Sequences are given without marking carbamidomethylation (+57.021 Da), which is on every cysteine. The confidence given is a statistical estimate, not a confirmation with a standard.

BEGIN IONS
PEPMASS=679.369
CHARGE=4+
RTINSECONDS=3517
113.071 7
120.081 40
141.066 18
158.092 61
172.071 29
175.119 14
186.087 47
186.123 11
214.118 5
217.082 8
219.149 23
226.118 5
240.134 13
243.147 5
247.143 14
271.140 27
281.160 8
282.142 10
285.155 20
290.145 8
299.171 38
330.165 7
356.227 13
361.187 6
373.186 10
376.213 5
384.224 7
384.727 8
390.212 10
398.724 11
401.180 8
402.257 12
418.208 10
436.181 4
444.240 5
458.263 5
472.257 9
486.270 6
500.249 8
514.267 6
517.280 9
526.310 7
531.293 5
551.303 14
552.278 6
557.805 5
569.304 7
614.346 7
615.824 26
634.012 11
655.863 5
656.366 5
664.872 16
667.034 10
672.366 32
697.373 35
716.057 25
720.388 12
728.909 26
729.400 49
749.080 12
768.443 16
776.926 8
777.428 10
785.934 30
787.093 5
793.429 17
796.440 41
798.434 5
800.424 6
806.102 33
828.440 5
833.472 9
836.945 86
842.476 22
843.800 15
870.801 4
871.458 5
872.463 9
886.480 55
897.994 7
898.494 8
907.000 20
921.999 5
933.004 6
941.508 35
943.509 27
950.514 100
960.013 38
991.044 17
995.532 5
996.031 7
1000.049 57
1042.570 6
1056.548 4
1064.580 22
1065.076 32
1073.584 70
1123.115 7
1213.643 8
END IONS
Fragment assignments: immonium F = 120.081, a2+ = 158.092, internal-GN = 172.071, b2+ = 186.087, internal-NV-CO = 186.123, internal-NV = 214.118, internal-SE = 217.082, internal-VF-CO = 219.149, internal-VF = 247.143, internal-GNV = 271.140, b3-H2O+ = 281.160, b3-NH3+ = 282.142, internal-LGN = 285.155, b3+ = 299.171, internal-SEL = 330.165, internal-NVF = 361.187, internal-LGNV = 384.224, internal-RED = 401.180, internal-GNVF = 418.208, y4-NH3+ = 500.249, internal-LRED = 514.267, y4+ = 517.280, b6-H2O+ = 551.303, b6-NH3+ = 552.278, y9++ = 557.805, b6+ = 569.304, y10++ = 614.346, y16+++ = 634.012, y11-H2O++ = 655.863, y11-H2O++ isotope = 656.366, y11++ = 664.872, y17+++ = 667.034, y18+++ = 716.057, y12-H2O++ = 720.388, y12++ = 729.400, y19+++ = 749.080, y13-H2O++ = 776.926, y13-NH3++ = 777.428, y13++ = 785.934, y20+++ = 787.093, y21+++ = 806.102, y14-H2O++ = 833.472, y14++ = 842.476, y22+++ = 843.800, y15-H2O++ = 897.994, y15-NH3++ = 898.494, y15++ = 907.000, y16-H2O++ = 941.508, y16++ = 950.514, y17-H2O++ = 991.044, y17++ = 1000.049, y18-H2O++ = 1064.580, y18-NH3++ = 1065.076, y18++ = 1073.584, y19++ = 1123.115
Call: NALGNVFVSELLETLAQLREDRQV (prob. 99%)
Modified residues: none
Share of listed intensity explained: 63%
Cleavages seen: 15 of 23
From protein: Enoyl-CoA hydratase domain-containing protein 2, mitochondrial (ECHDC2, Q86YB7)
Protein positions: 54-77
Species: Homo sapiens
Observed mass: 2713.447 Da

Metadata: This one is from Homo sapiens. Fragmented by HCD.